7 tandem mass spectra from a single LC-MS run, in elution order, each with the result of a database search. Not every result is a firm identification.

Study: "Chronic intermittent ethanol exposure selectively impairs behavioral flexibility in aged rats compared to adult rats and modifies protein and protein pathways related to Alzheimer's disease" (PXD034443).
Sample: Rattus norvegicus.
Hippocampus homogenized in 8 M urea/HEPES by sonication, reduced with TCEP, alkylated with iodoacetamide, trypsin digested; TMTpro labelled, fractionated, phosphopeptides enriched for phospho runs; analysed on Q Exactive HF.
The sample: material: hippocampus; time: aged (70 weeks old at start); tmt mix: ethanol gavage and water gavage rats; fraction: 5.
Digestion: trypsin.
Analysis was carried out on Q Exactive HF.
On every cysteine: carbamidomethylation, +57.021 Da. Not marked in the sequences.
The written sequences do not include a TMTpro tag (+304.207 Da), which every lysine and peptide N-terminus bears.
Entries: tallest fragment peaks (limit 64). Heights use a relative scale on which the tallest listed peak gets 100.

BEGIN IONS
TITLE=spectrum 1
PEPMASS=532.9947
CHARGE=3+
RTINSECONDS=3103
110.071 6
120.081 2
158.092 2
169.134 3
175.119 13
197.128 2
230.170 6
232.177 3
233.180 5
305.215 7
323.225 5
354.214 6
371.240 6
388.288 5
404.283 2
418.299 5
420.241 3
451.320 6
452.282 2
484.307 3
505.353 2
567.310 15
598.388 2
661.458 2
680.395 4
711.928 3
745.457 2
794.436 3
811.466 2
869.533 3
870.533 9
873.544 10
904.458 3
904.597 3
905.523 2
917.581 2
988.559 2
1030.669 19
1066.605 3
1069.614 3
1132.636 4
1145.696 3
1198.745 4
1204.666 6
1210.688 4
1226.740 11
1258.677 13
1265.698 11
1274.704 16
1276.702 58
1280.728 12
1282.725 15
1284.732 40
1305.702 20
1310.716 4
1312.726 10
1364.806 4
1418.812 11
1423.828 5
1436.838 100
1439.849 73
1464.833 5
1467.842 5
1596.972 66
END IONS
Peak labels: 175.119 is y1 +R | 371.240 is y3 +PV | 917.581 is y5 +NK | 1030.669 is y6 +L | 1145.696 is y7 +D | 452.282 is b1 +F | 567.310 is b2 +D | 680.395 is b3 +L | 794.436 is b4 +N | 1226.740 is b5 +K | 711.928 is b7++ +PV | 158.092 is y1-NH3 | 354.214 is y3-NH3 | 1198.745 is a5 | 1596.972 is parent | 120.081 is imm(F) | 305.215 is intact tag
First choice: FDLNKPVR (confidence 90%)
Molecular formula: C61[13C]14H123N15[15N]4O18 | Intensity explained: 25% | Order not shown by the fragments: P6-V7

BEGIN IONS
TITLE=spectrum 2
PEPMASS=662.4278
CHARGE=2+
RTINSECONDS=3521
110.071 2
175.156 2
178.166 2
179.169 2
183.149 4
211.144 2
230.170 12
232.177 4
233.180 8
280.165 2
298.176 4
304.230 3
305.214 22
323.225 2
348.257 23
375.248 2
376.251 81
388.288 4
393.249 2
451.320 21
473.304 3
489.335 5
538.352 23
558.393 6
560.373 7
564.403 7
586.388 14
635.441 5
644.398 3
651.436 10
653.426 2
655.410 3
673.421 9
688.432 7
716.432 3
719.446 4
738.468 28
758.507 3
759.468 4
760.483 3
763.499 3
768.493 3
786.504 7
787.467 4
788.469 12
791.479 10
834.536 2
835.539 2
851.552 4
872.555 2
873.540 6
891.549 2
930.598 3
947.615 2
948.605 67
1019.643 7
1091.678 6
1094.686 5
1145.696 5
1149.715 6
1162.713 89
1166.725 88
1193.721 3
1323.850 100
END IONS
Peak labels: 451.320 is y1 +K | 538.352 is y2 +S | 651.436 is y3 +L | 738.468 is y4 +S | 851.552 is y5 +I | 948.605 is y6 +P | 376.251 is b1 +A | 473.304 is b2 +P | 586.388 is b3 +I | 673.421 is b4 +S | 786.504 is b5 +L | 873.540 is b6 +S | 930.598 is y6-H2O | 655.410 is b4-H2O | 768.493 is b5-H2O | 348.257 is a1 | 558.393 is a3 | 758.507 is a5 | 653.426 is parent-H2O++ | 1323.850 is parent | 280.165 is int(PIS-H2O) | 298.176 is int(PIS) | 305.214 is intact tag
First choice: APISLSK (confidence 75%) or APLSISK (confidence 20%)
I/L variants: identical fragment masses.
Apparently also in the isolation window: ALAQALK [z=2] - 489.335 is b2 | 560.373 is b3 | 564.403 is y2 | 635.441 is y3 | 688.432 is b4 | 759.468 is b5 | 763.499 is y4 | 834.536 is y5 | 872.555 is b6 | 947.615 is y6

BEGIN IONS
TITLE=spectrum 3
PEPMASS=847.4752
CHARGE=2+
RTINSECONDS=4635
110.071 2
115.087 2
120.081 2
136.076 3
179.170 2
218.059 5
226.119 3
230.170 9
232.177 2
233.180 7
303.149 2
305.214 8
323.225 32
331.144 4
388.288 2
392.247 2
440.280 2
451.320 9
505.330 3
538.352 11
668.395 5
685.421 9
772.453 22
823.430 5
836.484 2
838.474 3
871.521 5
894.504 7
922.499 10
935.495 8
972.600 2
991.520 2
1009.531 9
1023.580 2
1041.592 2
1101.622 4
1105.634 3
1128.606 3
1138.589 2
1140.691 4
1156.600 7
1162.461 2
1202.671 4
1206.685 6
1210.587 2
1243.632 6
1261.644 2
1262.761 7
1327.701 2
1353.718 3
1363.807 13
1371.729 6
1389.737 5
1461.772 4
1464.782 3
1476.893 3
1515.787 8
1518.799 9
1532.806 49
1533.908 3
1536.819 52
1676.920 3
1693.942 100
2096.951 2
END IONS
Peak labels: 451.320 is y1 +K | 538.352 is y2 +S | 685.421 is y3 +F | 772.453 is y4 +S | 392.247 is b1 +S | 922.499 is b6 | 1009.531 is b7 +S | 1156.600 is b8 +F | 1243.632 is b9 +S | 668.395 is y3-NH3 | 991.520 is b7-H2O | 1138.589 is b8-H2O | 894.504 is a6 | 1128.606 is a8 | 838.474 is parent-H2O++ | 1693.942 is parent | 120.081 is imm(F) | 305.214 is intact tag
First choice: STNIMASFSK (confidence 99%)
Molecular formula: C62[13C]14H126N14[15N]4O22S | Intensity explained: 42% | Protein's organism: Rattus norvegicus | Order not shown by the fragments: T2-A6

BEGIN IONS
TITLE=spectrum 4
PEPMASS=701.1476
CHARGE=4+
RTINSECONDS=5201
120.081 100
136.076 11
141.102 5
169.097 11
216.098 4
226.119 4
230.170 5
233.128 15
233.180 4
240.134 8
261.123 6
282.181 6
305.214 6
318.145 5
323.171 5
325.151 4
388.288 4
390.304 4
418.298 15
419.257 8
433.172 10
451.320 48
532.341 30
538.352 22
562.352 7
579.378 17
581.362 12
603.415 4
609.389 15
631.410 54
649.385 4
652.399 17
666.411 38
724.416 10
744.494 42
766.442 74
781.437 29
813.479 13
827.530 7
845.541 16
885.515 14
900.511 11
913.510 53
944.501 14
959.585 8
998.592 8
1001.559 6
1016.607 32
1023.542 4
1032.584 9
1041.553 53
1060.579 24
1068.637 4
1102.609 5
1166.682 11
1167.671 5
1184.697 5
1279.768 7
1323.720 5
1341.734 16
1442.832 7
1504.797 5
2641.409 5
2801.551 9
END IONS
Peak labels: 451.320 is y1 +K | 579.378 is y2 +Q | 666.411 is y3 +S | 813.479 is y4 +F | 900.511 is y5 +S | 1001.559 is y6 +T | 1102.609 is y7 +T | 1341.734 is y10 +PAA | 1504.797 is y11 +Y | 419.257 is b1 +N | 532.341 is b2 +L | 631.410 is b3 +V | 744.494 is b4 +L | 845.541 is b5 +T | 959.585 is b6 +N | 1016.607 is b7 +G | 1184.697 is b9 +PA | 562.352 is y2-NH3 | 649.385 is y3-NH3 | 1323.720 is y10-H2O | 827.530 is b5-H2O | 998.592 is b7-H2O | 1166.682 is b9-H2O | 1167.671 is b9-NH3 | 1279.768 is b10-H2O | 1442.832 is b11-H2O | 603.415 is a3 | 141.102 is int(PA-CO) | 169.097 is int(PA) | 216.098 is int(TN) | 226.119 is int(GPA) | 233.128 is int(YP-CO) | 240.134 is int(PAA) | 261.123 is int(YP) | 282.181 is int(PAL) | 120.081 is imm(F) | 136.076 is imm(Y) | 305.214 is intact tag
First choice: NLVLTNGPALYPAATTSFSQK (confidence 99%)
Molecular formula: C115[13C]14H207N27[15N]4O37 | Intensity explained: 59% | Protein's organism: Rattus norvegicus | Order not shown by the fragments: P8-A9, P12-A14
Apparently also in the isolation window: IYANFFPYGDASK [z=3] - 538.352 is y2 | 581.362 is b2 | 609.389 is y3 | 652.399 is b3 | 724.416 is y4 | 766.442 is b4 | 781.437 is y5 | 913.510 is b5 | 944.501 is y6 | 1041.553 is y7 | 1060.579 is b6

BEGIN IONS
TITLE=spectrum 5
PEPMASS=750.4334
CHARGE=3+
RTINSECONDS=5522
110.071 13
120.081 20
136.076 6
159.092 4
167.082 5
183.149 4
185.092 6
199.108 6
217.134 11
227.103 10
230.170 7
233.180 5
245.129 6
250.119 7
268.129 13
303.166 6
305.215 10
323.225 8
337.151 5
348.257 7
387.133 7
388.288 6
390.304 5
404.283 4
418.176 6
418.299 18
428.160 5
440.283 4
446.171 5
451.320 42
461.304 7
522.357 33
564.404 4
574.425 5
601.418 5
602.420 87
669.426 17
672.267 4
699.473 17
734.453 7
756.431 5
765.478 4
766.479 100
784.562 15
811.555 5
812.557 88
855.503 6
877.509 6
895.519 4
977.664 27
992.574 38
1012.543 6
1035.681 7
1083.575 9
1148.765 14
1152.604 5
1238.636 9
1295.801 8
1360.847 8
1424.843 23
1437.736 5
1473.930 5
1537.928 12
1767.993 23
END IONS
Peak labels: 451.320 is y1 +K | 522.357 is y2 +A | 669.426 is y3 +F | 766.479 is y4 +P | 895.519 is y5 +E | 992.574 is y6 +P | 1152.604 is y7 +C | 1437.736 is y10 +PST | 418.299 is b1 +L | 602.420 is b3 +AL | 699.473 is b4 +P | 812.557 is b5 +I | 877.509 is y5-H2O | 390.304 is a1 | 574.425 is a3 | 784.562 is a5 | 167.082 is int(PS-H2O) | 185.092 is int(PS) | 199.108 is int(PE-CO) | 217.134 is int(PF-CO) | 227.103 is int(PE) | 245.129 is int(PF) | 387.133 is int(CPE) | 446.171 is int(PSTC) | 672.267 is int(PSTCPE) | 120.081 is imm(F) | 305.215 is intact tag
First choice: LALPIPSTCPEPFAK (confidence 99%)
Molecular formula: C92[13C]14H171N19[15N]4O27S | Intensity explained: 66% | Protein's organism: Rattus norvegicus | Order not shown by the fragments: A2-L3, P6-T8

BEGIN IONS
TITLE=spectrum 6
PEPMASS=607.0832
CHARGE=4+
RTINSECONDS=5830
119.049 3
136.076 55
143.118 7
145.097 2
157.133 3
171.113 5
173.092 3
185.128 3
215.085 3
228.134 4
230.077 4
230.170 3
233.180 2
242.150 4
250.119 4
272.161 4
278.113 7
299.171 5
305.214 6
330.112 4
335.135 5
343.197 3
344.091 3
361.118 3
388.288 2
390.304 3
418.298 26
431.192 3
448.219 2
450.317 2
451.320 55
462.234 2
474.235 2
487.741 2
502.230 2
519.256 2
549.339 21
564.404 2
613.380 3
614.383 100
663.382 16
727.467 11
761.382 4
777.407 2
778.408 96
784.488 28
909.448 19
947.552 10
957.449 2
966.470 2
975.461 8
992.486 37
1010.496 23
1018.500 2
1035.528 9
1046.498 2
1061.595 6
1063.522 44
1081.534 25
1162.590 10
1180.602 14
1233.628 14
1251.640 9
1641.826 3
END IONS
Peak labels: 451.320 is y1 +K | 614.383 is y2 +Y | 727.467 is y3 +I | 784.488 is y4 +G | 947.552 is y5 +Y | 1061.595 is y6 +N | 418.298 is b1 +L | 549.339 is b2 +M | 663.382 is b3 +N | 778.408 is b4 +D | 909.448 is b5 +M | 1010.496 is b6 +T | 1081.534 is b7 +A | 1180.602 is b8 +V | 1251.640 is b9 +A | 1641.826 is b12 +LNY | 761.382 is b4-NH3 | 992.486 is b6-H2O | 1063.522 is b7-H2O | 1162.590 is b8-H2O | 1233.628 is b9-H2O | 390.304 is a1 | 143.118 is int(AV-CO) | 145.097 is int(TA-CO) | 157.133 is int(AL-CO) | 171.113 is int(AV) | 173.092 is int(TA) | 185.128 is int(AL) | 228.134 is int(LN) | 230.077 is int(ND) | 242.150 is int(AVA) | 250.119 is int(NY-CO) | 272.161 is int(TAV) | 278.113 is int(NY) | 299.171 is int(ALN) | 335.135 is int(NYG) | 343.197 is int(TAVA) | 361.118 is int(MND) | 448.219 is int(LNYG) | 462.234 is int(ALNY) | 136.076 is imm(Y) | 305.214 is intact tag
First choice: LMNDMTAVALNYGIYK (confidence 99%)
Molecular formula: C97[13C]14H179N21[15N]4O30S2 | Intensity explained: 92% | Protein's organism: Rattus norvegicus | Order not shown by the fragments: none

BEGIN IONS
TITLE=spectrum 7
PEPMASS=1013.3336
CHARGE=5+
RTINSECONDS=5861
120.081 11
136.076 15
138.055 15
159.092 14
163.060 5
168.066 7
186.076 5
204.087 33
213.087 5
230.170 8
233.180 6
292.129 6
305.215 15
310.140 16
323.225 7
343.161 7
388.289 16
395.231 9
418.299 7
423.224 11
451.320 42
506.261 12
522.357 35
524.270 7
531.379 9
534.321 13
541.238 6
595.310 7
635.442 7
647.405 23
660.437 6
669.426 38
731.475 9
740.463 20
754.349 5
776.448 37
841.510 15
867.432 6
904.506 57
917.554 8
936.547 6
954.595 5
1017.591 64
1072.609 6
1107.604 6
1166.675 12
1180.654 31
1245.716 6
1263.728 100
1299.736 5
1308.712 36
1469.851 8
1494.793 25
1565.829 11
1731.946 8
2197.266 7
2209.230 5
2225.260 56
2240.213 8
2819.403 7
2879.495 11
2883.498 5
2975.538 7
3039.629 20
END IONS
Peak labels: 451.320 is y1 +K | 522.357 is y2 +A | 669.426 is y3 +F | 740.463 is y4 +A | 841.510 is y5 +T | 954.595 is y6 +L | 1166.675 is y8 +PD | 1263.728 is y9 +P | 534.321 is b2 +TQ | 647.405 is b3 +L | 776.448 is b4 +E | 904.506 is b5 +Q | 1017.591 is b6 +L | 1180.654 is b7 +Y | 1308.712 is b8 +Q | 1494.793 is b9 +W | 1565.829 is b10 +A | 2225.260 is b13 +QVK | 1245.716 is y9-H2O | 2197.266 is a13 | 213.087 is int(PD) | 292.129 is int(YQ) | 310.140 is int(PPD) | 423.224 is int(PPDL) | 524.270 is int(PPDLT) | 541.238 is int(PNSNQ) | 595.310 is int(PPDLTA) | 660.437 is int(QVK) | 731.475 is int(AQVK) | 120.081 is imm(F) | 136.076 is imm(Y) | 159.092 is imm(W) | 305.215 is intact tag
First choice: TQLEQLYQWAQVKPNSNQVNLASCCVMPPDLTAFAK (confidence 99%)
Molecular formula: C206[13C]21H360N52[15N]6O65S3 | Intensity explained: 73% | Protein's organism: Rattus norvegicus | Order not shown by the fragments: T1-Q2, Q11-K13, P14-M27, P29-D30